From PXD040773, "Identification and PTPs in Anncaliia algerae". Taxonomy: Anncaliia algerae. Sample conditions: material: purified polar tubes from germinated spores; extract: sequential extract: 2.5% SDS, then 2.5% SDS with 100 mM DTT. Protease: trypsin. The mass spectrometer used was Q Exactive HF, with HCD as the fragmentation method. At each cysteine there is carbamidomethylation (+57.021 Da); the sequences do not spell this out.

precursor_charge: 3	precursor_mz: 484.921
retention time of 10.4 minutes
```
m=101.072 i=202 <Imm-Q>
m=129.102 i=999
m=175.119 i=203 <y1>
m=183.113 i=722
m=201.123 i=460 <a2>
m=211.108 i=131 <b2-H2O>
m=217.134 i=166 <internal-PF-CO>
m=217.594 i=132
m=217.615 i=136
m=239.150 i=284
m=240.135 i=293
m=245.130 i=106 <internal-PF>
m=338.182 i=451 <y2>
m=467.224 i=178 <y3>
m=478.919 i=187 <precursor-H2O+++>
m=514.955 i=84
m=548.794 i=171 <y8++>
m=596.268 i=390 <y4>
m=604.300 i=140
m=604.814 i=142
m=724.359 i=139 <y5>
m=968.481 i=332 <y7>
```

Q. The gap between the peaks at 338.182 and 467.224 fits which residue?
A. gap=129.042; residue=glutamate (E); residue mass=129.043

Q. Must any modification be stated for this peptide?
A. None to report.

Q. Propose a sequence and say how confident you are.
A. EVQKPFKEEYR (high)

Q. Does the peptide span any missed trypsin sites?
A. Yes, 1: after K7.

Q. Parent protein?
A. Glycoside hydrolase family 19 catalytic domain-containing protein (H312_03193, A0A059EWJ5), residues 261 to 271.

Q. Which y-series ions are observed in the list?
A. y1, y2, y3, y4, y5, y7 and y8.

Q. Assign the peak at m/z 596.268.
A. The peak at m/z 596.268 is y4: the last 4 residues (EEYR), charge 1+.